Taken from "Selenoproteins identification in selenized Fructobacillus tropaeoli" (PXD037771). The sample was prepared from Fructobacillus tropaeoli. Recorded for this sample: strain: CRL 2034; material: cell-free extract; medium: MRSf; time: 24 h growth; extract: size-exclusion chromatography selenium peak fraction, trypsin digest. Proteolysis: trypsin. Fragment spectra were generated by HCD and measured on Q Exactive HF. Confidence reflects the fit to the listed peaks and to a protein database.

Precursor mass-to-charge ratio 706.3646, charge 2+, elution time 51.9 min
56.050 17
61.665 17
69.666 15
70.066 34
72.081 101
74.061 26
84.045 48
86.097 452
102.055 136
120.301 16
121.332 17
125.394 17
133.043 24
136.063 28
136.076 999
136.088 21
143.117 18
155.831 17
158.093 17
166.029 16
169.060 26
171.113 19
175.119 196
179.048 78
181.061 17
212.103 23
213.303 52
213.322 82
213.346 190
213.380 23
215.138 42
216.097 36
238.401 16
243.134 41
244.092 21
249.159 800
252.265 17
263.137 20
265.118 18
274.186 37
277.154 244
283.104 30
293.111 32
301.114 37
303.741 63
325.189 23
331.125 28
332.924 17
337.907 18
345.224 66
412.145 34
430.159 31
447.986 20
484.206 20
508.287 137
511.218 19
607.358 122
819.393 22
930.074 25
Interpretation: YLEGNEVVYAVR - 0.99
Precursor mass error: +0.2 ppm
Bond coverage: 6 of 11
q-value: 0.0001
Interpreted peaks: y1 175.119, y2 274.186, y3 345.224, y4 508.287, y5 607.358, b2 277.154, y1-NH3 158.093, a2 249.159, internal AV-CO 143.117, internal AV 171.113, internal LE-CO 215.138, internal NE-CO 216.097, internal LE 243.134, internal NE 244.092, internal VY 263.137, internal EGN-H2O 283.104, internal EGN 301.114, internal EGNE 430.159, imm. V 72.081, imm. E-H2O 84.045, imm. L/I 86.097, imm. E 102.055, imm. Y 136.076